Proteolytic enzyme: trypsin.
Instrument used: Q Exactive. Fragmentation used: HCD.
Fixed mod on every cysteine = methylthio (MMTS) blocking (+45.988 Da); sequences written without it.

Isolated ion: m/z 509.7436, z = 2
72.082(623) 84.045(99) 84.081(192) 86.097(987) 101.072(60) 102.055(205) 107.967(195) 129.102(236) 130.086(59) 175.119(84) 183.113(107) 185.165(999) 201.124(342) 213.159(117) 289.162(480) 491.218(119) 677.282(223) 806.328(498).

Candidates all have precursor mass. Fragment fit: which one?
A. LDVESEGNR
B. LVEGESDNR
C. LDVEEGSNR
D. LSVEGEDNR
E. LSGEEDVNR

LVEGESDNR, labeled B. The matched b and y ions number 2 for A, 6 for B, 2 for C, 3 for D and 3 for E.

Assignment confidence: secure
Ions assigned: a2 at 185.165; imm L/I at 86.097; imm V at 72.082; y7 at 806.328; y2 at 289.162; y6 at 677.282; imm E at 102.055; y4 at 491.218; b2 at 213.159; imm E-H2O at 84.045; y1 at 175.119